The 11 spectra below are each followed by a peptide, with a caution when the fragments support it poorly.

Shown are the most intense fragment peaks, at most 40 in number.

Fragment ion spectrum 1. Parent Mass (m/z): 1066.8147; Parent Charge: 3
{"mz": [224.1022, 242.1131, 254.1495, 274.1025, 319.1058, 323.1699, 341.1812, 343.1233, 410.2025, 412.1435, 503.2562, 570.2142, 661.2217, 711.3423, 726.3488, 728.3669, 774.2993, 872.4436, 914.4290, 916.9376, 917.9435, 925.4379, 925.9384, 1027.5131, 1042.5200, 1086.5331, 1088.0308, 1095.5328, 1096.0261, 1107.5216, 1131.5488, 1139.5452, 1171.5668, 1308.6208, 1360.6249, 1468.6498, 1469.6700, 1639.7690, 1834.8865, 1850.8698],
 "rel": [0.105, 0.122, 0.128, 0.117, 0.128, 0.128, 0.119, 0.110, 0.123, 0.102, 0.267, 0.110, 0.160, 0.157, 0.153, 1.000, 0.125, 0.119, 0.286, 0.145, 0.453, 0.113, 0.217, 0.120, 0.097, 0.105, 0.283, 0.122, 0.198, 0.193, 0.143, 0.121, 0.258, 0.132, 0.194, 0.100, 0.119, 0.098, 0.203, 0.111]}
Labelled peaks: 503.26 (y5) | 728.37 (y7 +PQ) | 914.43 (y9 +GE) | 1027.51 (y10 +L) | 1171.57 (y12 +GS) | 1308.62 (y13 +H) | 1468.65 (y14 +C[Carbamidomethyl]) | 1834.89 (y18) | 917.94 (y18²⁺) | 1096.03 (y22²⁺) | 1139.55 (y23²⁺ +S) | 274.10 (b3 +SEG) | 711.34 (y7-NH3) | 343.12 (b4-H2O) | 661.22 (b7-H2O) | 774.30 (b8-H2O) | 254.15 (int PVG) | 319.11 (int SC[Carbamidomethyl]A) | 341.18 (int GSVP)
Top hit: SEGSSC[Carbamidomethyl]ALESP[Oxidation]GSVPVGIC[Carbamidomethyl]HGSLGEPQGNQGK
Conf.: 35%

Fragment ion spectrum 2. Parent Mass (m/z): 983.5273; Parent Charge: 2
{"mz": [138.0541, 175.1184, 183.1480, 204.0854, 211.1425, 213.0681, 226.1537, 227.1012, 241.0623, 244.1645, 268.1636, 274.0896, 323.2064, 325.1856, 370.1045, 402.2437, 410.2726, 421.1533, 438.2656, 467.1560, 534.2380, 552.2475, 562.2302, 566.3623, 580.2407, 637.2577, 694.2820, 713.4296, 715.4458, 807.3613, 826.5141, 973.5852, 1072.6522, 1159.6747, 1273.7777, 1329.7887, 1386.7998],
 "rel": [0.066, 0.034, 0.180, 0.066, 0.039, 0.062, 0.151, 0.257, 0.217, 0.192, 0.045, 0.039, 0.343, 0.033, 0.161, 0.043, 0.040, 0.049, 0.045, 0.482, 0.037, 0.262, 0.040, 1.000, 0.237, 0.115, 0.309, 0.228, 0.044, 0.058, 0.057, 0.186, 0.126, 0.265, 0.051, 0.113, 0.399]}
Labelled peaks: 244.16 (y2 +PK) | 566.36 (y5 +PPK) | 713.43 (y6 +F) | 826.51 (y7 +I) | 973.59 (y8 +F) | 1072.65 (y9 +V) | 1159.67 (y10 +S) | 1329.79 (y12 +GL) | 1386.80 (y13 +G) | 241.06 (b2 +C[Pyro-carbamidomethyl]P) | 370.10 (b3 +E) | 467.16 (b4 +P) | 580.24 (b5 +L) | 637.26 (b6 +G) | 694.28 (b7 +G) | 807.36 (b8 +L) | 226.15 (y2-H2O) | 562.23 (b5-H2O) | 213.07 (a2) | 552.25 (a5) | 183.15 (int PL-CO) | 211.14 (int PL) | 227.10 (int PE) | 268.16 (int PLG) | 323.21 (int PPK) | 325.19 (int PLGG) | 438.27 (int PLGGL)
Top hit: C[Pyro-carbamidomethyl]PEPLGGLSVFIFPPKPK
Conf.: 75%

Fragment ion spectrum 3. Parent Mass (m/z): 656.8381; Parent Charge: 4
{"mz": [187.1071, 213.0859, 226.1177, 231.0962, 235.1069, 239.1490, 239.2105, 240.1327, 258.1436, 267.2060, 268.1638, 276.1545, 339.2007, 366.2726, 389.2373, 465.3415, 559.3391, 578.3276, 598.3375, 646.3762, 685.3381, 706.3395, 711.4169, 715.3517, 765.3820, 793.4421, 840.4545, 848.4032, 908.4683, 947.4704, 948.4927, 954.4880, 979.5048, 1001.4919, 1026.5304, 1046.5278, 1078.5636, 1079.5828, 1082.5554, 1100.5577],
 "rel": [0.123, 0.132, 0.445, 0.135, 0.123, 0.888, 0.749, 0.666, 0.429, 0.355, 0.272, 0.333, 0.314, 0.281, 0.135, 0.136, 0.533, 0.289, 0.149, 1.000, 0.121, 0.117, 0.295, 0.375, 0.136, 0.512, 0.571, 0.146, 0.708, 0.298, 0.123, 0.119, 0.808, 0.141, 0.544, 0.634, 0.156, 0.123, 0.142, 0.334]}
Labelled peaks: 276.15 (y2 +EK) | 389.24 (y3 +L) | 559.34 (y5 +GL) | 646.38 (y6 +S) | 793.44 (y7 +F) | 1001.49 (y9 +AD[Cation:Na]) | 1100.56 (y10 +V) | 715.35 (y13²⁺ +ETV) | 954.49 (b8) | 1082.56 (b9 +Q) | 258.14 (y2-H2O) | 239.15 (b2-H2O) | 240.13 (b2-NH3) | 578.33 (b5-NH3) | 213.09 (int TE-H2O) | 226.12 (int PQ) | 231.10 (int TE) | 235.11 (int FS) | 339.20 (int PQI)
Top hit: QKPQITEEQLETVVADFSGLLEK with a sodium ion in place of a proton (+21.982 Da) (unlocalised)
Conf.: 40%

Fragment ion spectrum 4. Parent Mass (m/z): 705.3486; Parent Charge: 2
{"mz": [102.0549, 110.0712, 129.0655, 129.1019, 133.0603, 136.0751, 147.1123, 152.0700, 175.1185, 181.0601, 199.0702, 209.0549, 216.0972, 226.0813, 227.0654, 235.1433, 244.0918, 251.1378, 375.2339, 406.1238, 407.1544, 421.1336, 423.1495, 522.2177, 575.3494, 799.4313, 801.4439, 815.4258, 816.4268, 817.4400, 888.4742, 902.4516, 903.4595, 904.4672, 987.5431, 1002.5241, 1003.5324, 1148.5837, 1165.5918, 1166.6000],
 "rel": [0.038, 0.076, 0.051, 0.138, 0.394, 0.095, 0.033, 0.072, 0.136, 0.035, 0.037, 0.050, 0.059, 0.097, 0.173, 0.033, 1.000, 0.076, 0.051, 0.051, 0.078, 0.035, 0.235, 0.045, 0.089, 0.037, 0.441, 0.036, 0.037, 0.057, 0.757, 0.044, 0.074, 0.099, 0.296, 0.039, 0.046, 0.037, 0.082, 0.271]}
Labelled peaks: no assignments
Top hit: unassigned

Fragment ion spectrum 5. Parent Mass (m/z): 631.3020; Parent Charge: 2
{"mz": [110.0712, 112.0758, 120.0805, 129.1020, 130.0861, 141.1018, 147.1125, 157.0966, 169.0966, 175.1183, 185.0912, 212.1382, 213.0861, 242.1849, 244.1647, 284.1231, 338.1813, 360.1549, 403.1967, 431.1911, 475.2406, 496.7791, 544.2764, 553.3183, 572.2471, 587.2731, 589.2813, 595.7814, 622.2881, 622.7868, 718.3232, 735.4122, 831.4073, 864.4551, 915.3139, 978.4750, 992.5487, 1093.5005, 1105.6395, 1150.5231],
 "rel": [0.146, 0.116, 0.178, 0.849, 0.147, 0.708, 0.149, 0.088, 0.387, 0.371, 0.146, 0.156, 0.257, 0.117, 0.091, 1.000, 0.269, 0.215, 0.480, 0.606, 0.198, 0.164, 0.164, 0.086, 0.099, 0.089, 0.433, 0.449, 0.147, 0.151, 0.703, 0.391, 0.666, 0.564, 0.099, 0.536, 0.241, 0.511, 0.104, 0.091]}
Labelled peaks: 175.12 (y1 +R) | 338.18 (y2 +Y) | 475.24 (y3 +H) | 831.41 (y6 +KP[Oxidation]D) | 978.48 (y7 +F) | 284.12 (b3 +EGP) | 431.19 (b4 +F) | 403.20 (a4) | 622.29 (prec-H2O²⁺) | 622.79 (prec-NH3²⁺) | 110.07 (Imm-H) | 120.08 (Imm-F)
Top hit: EGPFKP[Oxidation]DHYR
Conf.: 55%

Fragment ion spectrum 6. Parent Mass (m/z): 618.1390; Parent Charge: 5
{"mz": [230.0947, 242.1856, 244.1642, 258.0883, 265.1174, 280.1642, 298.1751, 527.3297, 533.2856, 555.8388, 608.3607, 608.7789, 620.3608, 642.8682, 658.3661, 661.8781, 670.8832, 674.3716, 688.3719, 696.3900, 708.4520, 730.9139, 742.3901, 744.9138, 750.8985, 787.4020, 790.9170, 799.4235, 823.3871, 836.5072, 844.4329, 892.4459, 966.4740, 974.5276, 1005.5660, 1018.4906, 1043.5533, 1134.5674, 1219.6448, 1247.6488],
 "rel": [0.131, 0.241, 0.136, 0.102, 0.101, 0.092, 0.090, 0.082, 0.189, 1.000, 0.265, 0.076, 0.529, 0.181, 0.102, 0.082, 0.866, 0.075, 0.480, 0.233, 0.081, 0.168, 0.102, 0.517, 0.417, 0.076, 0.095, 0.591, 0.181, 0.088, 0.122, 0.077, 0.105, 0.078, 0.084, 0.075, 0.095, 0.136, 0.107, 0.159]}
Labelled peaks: 527.33 (y9²⁺) | 555.84 (y10²⁺ +G) | 620.36 (y11²⁺ +E) | 670.88 (y12²⁺ +T) | 750.90 (y13²⁺ +C[Carbamidomethyl]) | 799.42 (y14²⁺ +P) | 533.29 (y14³⁺) | 242.19 (b2 +LK) | 1005.57 (b8) | 608.36 (b10²⁺ +PI) | 688.37 (b11²⁺ +C[Carbamidomethyl]) | 744.91 (b12²⁺ +L) | 708.45 (y6-NH3) | 836.51 (y7-NH3) | 661.88 (y12-H2O²⁺) | 742.39 (y13-NH3²⁺) | 790.92 (y14-NH3²⁺) | 230.09 (int PC[Carbamidomethyl]-CO) | 258.09 (int PC[Carbamidomethyl])
Top hit: LKYETTIRPIC[Carbamidomethyl]LPC[Carbamidomethyl]TEGSIQALRLPR via the M+1 peak
Conf.: 90%

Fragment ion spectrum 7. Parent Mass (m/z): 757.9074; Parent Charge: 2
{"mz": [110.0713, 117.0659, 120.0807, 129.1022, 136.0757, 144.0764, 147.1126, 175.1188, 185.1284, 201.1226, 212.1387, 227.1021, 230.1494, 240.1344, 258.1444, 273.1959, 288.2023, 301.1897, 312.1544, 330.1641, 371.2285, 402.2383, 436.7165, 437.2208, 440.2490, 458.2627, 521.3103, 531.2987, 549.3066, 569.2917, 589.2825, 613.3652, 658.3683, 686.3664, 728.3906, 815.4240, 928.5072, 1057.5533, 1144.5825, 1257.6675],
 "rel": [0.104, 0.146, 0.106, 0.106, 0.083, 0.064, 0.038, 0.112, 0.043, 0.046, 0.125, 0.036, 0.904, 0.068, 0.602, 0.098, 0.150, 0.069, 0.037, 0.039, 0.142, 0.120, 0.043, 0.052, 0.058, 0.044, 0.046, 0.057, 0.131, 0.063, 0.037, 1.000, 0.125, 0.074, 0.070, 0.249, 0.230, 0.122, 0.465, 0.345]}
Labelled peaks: 175.12 (y1 +R) | 288.20 (y2 +L) | 613.37 (y5 +PVE) | 728.39 (y6 +D) | 815.42 (y7 +S) | 928.51 (y8 +L) | 1057.55 (y9 +E) | 1144.58 (y10 +S) | 1257.67 (y11 +L) | 258.14 (b2 +[Carbamidomethyl]-SL) | 371.23 (b3 +L) | 458.26 (b4 +S) | 240.13 (b2-H2O) | 440.25 (b4-H2O) | 569.29 (b5-H2O) | 117.07 (a1) | 230.15 (a2) | 201.12 (int LS) | 312.15 (int DPV) | 330.16 (int LSE)
Top hit: [Carbamidomethyl]-SLLSELSDPVELR
Conf.: 70%

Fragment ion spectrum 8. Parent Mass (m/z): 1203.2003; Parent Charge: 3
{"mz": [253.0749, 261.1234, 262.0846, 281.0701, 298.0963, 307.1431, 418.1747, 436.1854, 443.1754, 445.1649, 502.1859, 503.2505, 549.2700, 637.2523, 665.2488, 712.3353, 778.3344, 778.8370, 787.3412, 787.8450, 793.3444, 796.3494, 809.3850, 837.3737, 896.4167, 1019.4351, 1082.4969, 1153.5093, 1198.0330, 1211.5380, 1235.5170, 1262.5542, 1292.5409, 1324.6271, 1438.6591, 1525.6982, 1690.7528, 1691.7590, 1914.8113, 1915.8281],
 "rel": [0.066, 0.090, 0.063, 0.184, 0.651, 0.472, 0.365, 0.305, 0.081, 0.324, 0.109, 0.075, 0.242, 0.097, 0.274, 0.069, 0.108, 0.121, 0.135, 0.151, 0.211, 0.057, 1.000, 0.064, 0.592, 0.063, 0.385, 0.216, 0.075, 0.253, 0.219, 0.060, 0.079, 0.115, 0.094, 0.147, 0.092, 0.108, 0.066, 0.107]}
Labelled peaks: 307.14 (y2 +C[Carbamidomethyl]K) | 436.19 (y3 +E) | 549.27 (y4 +I) | 712.34 (y5 +Y) | 809.39 (y6 +P) | 896.42 (y7 +S) | 1082.50 (y8 +W) | 1211.54 (y9 +E) | 1324.63 (y10 +L) | 1438.66 (y11 +N) | 1525.70 (y12 +S) | 298.10 (b2 +C[Carbamidomethyl]H) | 445.16 (b3 +F) | 502.19 (b4 +G) | 665.25 (b5 +Y) | 793.34 (b6 +K) | 1019.44 (b8 +PE) | 1235.52 (b10 +TD) | 1292.54 (b11 +G) | 796.35 (b14²⁺ +PTT) | 1690.75 (b15 +V) | 418.17 (y3-H2O) | 787.34 (b14-H2O²⁺) | 837.37 (b15-NH3²⁺) | 637.25 (a5) | 261.12 (int PY) | 262.08 (int TC[Carbamidomethyl]) | 443.18 (int PETD) | 503.25 (int PYIE) | 787.85 (b14-H2O²⁺ 13C) | 1691.76 (b15 13C)
Top hit: C[Carbamidomethyl]HFGYKPETDGPTTVTC[Carbamidomethyl]QSNLEWSPYIEC[Carbamidomethyl]K via the M+3 peak
Conf.: 90%
Other candidates: C[Carbamidomethyl]HFGYKPETDGPTTVTC[Carbamidomethyl]Q[Deamidated]SNLEWSPYIEC[Carbamidomethyl]K via the M+2 peak (prob. 10%)
The 1 Da shift has two readings: isotope or deamidation.

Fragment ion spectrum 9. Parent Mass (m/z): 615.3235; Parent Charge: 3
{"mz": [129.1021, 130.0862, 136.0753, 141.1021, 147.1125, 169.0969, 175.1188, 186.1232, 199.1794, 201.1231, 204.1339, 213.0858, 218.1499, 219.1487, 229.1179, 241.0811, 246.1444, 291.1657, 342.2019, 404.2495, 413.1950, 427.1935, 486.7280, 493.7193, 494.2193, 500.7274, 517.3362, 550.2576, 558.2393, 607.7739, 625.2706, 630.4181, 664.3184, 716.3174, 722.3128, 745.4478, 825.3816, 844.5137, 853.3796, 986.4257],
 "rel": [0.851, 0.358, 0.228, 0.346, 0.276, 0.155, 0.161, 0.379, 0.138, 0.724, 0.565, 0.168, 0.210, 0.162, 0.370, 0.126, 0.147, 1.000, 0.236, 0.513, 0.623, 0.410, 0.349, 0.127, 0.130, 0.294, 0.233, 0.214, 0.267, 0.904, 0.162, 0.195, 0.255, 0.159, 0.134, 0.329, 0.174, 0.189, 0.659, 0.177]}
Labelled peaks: no assignments
Top hit: unidentified

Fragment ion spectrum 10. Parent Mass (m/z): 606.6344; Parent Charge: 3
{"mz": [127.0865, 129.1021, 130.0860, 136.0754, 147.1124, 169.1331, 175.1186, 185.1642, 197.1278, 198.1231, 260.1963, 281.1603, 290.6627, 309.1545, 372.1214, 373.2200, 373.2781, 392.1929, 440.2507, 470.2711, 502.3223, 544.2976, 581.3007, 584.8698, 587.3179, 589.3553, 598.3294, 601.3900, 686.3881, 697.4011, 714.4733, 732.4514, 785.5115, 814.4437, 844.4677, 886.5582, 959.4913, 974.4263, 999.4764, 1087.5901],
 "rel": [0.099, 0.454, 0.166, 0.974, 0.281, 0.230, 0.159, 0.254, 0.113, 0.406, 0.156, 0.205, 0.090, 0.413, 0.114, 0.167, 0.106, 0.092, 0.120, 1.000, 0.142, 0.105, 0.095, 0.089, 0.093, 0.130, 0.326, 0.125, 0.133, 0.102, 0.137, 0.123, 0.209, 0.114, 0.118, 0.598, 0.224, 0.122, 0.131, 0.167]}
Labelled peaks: 175.12 (y1 +R) | 373.22 (y3 +PT) | 470.27 (y4 +P) | 598.33 (y5 +Q) | 697.40 (y6 +V) | 844.47 (y7 +F) | 959.49 (y8 +D) | 1087.59 (y9 +K) | 544.30 (y9²⁺) | 372.12 (b3 +C[Pyro-carbamidomethyl]DL) | 974.43 (b8) | 581.30 (y5-NH3) | 290.66 (y5-H2O²⁺) | 169.13 (int PV-CO) | 197.13 (int PV) | 440.25 (int PVKD) | 587.32 (int PVKDF) | 686.39 (int PVKDFV) | 136.08 (Imm-Y)
Top hit: C[Pyro-carbamidomethyl]DLYPVKDFVQPPTR
Conf.: 70%

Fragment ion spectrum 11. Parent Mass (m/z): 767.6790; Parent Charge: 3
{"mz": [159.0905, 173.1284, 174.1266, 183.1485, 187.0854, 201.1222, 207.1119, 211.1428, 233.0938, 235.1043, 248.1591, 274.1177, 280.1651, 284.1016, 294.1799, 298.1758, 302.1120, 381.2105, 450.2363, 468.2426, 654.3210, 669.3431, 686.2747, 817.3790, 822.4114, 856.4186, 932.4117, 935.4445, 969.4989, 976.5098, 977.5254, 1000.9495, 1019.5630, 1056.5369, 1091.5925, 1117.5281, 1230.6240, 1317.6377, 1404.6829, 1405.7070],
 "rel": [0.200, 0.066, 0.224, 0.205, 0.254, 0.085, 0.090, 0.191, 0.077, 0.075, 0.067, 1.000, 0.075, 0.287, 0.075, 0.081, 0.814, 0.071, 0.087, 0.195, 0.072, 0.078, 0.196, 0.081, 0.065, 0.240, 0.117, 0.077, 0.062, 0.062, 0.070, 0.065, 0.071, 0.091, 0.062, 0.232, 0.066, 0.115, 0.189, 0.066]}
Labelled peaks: 294.18 (y2 +FK) | 381.21 (y3 +S) | 468.24 (y4 +S) | 654.32 (y5 +W) | 817.38 (y6 +Y) | 932.41 (y7 +D) | 1117.53 (y8 +K[Carbamidomethyl]) | 1230.62 (y9 +L) | 1317.64 (y10 +S) | 1404.68 (y11 +S) | 302.11 (b2 +DW) | 450.24 (y4-H2O) | 284.10 (b2-H2O) | 274.12 (a2) | 173.13 (int SL-CO) | 201.12 (int SL) | 207.11 (int SF-CO) | 233.09 (int MT) | 235.10 (int SF) | 159.09 (Imm-W)
Top hit: DWMTESFSSLK[Carbamidomethyl]DYWSSFK
Conf.: 75%

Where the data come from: The digest was prepared with trypsin.